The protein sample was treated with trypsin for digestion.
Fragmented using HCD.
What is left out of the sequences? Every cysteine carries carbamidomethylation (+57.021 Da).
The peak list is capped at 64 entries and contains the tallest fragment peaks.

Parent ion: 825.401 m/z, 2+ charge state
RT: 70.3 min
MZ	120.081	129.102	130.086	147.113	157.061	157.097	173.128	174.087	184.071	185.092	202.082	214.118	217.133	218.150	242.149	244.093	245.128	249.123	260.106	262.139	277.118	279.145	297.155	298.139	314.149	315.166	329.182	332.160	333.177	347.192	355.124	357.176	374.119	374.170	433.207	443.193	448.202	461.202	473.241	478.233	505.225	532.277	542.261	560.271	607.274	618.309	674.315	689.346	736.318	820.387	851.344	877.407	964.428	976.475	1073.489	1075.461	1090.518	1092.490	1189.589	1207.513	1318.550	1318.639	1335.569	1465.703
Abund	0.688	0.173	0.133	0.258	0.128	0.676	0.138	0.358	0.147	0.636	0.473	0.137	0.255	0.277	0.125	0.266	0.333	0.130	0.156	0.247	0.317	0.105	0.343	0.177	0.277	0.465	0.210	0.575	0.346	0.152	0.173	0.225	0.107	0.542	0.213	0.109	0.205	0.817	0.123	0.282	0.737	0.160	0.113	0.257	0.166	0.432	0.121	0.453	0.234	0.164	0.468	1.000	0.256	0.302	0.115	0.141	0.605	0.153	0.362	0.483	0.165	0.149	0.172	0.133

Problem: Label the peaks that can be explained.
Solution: y1+ at 147.113, y2+ at 262.139, y3+ at 333.177, y4+ at 448.202, y5+ at 505.225, y6+ at 618.309, y7+ at 689.346, y8+ at 820.387, y9+ at 877.407, y10+ at 976.475, y11+ at 1090.518, y12+ at 1189.589, y13+ at 1318.639, y14+ at 1465.703, b2+ at 185.092, b3+ at 332.160, b4+ at 461.202, b5+ at 560.271, b6+ at 674.315, y1-H2O+ at 129.102, y1-NH3+ at 130.086, y3-H2O+ at 315.166, y11-NH3+ at 1073.489, b3-H2O+ at 314.149, b4-H2O+ at 443.193, b5-H2O+ at 542.261, a2+ at 157.097, a4+ at 433.207, a5+ at 532.277, internal VN at 214.118, internal PF-CO at 217.133, internal ALG at 242.149, internal GDA at 244.093, internal PF at 245.128, internal FE-CO at 249.123, internal GMA at 260.106, internal FE at 277.118, internal ALGD at 357.176, internal PFE at 374.170, internal PFEV at 473.241, imm F at 120.081

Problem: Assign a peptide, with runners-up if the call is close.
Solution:
1) SPFEVNVGMALGDAN[+0.9840]K - fairly high

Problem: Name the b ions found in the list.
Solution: b2, b3, b4, b5 and b6.